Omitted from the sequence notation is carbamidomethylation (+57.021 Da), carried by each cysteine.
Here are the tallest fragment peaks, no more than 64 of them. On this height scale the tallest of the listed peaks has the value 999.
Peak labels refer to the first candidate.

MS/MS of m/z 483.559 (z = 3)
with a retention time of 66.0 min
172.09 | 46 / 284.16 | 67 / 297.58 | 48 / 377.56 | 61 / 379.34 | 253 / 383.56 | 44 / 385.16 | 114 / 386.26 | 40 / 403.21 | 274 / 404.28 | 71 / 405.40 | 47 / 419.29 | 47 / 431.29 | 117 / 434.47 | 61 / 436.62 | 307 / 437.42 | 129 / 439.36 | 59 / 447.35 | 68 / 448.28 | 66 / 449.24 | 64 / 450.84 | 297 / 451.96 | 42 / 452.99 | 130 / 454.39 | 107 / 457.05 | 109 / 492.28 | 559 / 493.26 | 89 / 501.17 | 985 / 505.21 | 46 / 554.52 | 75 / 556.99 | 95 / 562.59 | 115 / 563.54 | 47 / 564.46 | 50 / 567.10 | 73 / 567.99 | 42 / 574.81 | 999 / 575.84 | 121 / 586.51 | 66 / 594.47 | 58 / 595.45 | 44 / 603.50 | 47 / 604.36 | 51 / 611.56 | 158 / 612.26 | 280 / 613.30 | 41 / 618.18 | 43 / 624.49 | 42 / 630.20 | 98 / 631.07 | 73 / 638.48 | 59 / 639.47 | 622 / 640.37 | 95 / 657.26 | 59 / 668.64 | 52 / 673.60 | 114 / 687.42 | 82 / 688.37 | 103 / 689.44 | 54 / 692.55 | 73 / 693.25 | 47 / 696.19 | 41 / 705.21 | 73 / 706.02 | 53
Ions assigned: y3 +LK(+8)R(+10) (434.47), y4 +C (594.47), y5^2 +Y (379.34), y6^2 +D (436.62), y7^2 +E (501.17), y8^2 +F (574.81), y9^2 +E (639.47), b2 +GN (172.09), y7-H2O^2 (492.28), y10-H2O^2 (687.42)
Suggested sequence: GNEFEDYCLK(+8)R(+10)
Posterior probability: 0.99
Competing matches: none
Modifications: a heavy SILAC label on K10 and a heavy SILAC label on R11; Calculated mass: 1447.6521 Da; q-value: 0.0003; Order not shown by the fragments: G1-N2, L9-R11

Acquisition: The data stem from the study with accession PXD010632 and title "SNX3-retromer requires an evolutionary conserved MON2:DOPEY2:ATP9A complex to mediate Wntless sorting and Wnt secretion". Biological source: Homo sapiens. Conditions of this sample: strain: RPE-1; material: cell lysate; extract: GFP nanotrap immunoprecipitation; silac channels: GFP (light), GFP-SNX3 (medium), GFP-SNX12 (heavy). Peptides were generated by digestion with trypsin. Instrument used: LTQ Orbitrap Velos. Fragmentation used: CID. Fragment masses are of low resolution, good to about 0.5 m/z.